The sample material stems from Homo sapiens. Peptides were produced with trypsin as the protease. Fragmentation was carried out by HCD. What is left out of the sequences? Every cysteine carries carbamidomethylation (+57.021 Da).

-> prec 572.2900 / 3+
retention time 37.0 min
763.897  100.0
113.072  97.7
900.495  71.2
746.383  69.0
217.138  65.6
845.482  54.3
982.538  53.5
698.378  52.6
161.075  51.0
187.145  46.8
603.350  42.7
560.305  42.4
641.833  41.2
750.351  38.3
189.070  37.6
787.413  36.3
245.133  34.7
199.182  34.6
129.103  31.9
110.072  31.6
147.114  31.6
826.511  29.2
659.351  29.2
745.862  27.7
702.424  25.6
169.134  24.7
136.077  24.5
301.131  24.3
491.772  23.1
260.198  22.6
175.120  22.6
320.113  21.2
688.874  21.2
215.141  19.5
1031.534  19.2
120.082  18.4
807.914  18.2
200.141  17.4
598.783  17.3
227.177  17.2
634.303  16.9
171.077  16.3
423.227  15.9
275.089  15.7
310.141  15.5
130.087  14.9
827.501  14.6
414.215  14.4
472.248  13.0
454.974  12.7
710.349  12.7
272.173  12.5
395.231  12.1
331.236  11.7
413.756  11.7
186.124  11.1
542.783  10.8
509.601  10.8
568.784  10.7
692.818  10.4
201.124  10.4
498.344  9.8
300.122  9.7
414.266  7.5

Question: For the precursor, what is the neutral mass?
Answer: Neutral mass: 1713.848 Da; formula: (m/z − 1.00728) × 3.

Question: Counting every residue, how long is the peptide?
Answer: A total of 15 residues.

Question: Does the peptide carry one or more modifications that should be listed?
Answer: Modifications to report: none.

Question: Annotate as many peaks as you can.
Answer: 110.072 imm(H); 129.103 y1-H2O; 130.087 y1-NH3; 136.077 imm(Y); 147.114 y1; 161.075 a2; 189.070 b2; 260.198 y2; 320.113 b3; 331.236 y3; 414.215 int. LYH; 491.772 y9^2; 509.601 y13^3; 560.305 y10^2; 641.833 y11^2; 692.818 b12^2; 698.378 y12^2; 763.897 y13^2; 845.482 y8; 982.538 y9

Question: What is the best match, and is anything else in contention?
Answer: GMMLYHHGSLQEALK (confidence 0.99)